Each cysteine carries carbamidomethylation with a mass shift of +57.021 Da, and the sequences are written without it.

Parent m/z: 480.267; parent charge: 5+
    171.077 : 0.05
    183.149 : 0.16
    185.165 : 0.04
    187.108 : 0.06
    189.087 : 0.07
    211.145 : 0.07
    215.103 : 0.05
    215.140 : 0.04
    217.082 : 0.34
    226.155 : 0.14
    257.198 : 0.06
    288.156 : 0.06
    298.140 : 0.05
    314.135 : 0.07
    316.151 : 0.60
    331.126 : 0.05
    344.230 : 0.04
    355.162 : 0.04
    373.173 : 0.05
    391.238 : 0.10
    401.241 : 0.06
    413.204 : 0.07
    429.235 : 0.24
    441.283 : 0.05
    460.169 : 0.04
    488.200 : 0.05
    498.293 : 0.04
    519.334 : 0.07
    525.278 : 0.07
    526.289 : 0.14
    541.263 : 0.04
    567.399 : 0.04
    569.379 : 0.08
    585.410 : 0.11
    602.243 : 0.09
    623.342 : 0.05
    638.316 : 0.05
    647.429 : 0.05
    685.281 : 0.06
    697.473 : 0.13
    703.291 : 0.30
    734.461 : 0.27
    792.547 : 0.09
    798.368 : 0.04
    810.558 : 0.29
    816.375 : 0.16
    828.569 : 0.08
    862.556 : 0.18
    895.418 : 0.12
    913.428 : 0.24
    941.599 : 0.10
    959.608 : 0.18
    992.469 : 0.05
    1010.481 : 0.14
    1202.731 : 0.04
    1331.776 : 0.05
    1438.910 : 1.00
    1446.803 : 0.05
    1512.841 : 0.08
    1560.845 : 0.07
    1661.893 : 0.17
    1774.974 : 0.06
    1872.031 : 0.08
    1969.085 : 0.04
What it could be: {"TDVLPPLTNDEKDPKSKKKLM": 0.99}
Intensity explained: 58% | Cleavages seen: 16 of 20 | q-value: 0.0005 | Neutral mass: 2396.299 Da | Peptide ends: one end was not made by the enzyme | Order not shown by the fragments: T1-D2, K12-D13, K19-M21
Matched peaks:
    171.077 : 0.05 ?
    183.149 : 0.16 int LP-28
    185.165 : 0.04 ?
    187.108 : 0.06 int DV-28
    189.087 : 0.07 a2
    211.145 : 0.07 int LP
    215.103 : 0.05 int DV
    215.140 : 0.04 int LT
    217.082 : 0.34 b2
    226.155 : 0.14 int PK
    257.198 : 0.06 int KK
    288.156 : 0.06 a3
    298.140 : 0.05 b3-18
    314.135 : 0.07 ?
    316.151 : 0.60 b3
    331.126 : 0.05 int TND
    344.230 : 0.04 int KSK
    355.162 : 0.04 int DEK-18
    373.173 : 0.05 int DEK
    391.238 : 0.10 y3
    401.241 : 0.06 a4
    413.204 : 0.07 ?
    429.235 : 0.24 b4
    441.283 : 0.05 int PKSK
    460.169 : 0.04 int TNDE
    488.200 : 0.05 int DEKD
    498.293 : 0.04 a5
    519.334 : 0.07 y4
    525.278 : 0.07 ?
    526.289 : 0.14 b5
    541.263 : 0.04 int PLTND
    567.399 : 0.04 ?
    569.379 : 0.08 int PKSKK
    585.410 : 0.11 ?
    602.243 : 0.09 ?
    623.342 : 0.05 b6
    638.316 : 0.05 int PPLTND
    647.429 : 0.05 y5
    685.281 : 0.06 ?
    697.473 : 0.13 int PKSKKK
    703.291 : 0.30 ?
    734.461 : 0.27 y6
    792.547 : 0.09 ?
    798.368 : 0.04 ?
    810.558 : 0.29 ?
    816.375 : 0.16 ?
    828.569 : 0.08 ?
    862.556 : 0.18 y7
    895.418 : 0.12 ?
    913.428 : 0.24 ?
    941.599 : 0.10 y8-18
    959.608 : 0.18 y8
    992.469 : 0.05 ?
    1010.481 : 0.14 ?
    1202.731 : 0.04 y10
    1331.776 : 0.05 y11
    1438.910 : 1.00 ?
    1446.803 : 0.05 y12
    1512.841 : 0.08 ?
    1560.845 : 0.07 y13
    1661.893 : 0.17 y14
    1774.974 : 0.06 y15
    1872.031 : 0.08 y16
    1969.085 : 0.04 y17

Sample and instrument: Sample organism: Caenorhabditis elegans. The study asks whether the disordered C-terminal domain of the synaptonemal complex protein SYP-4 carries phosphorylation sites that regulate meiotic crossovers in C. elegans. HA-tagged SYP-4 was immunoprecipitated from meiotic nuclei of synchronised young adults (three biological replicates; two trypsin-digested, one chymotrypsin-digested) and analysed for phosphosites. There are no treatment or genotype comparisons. Recorded for this sample: strain: syp-4::ha(ie29); gfp::cosa-1(meIs8); genotype: HA-tagged SYP-4, GFP-tagged COSA-1; material: meiotic nuclei from germline; time: young adult (48 hours after L1); medium: peptone-enriched nematode growth medium with E. coli OP50; treatment: bait: anti-HA antibody (SYP-4::HA); extract: anti-HA immunoprecipitation, in-gel digestion. Proteolysis: chymotrypsin.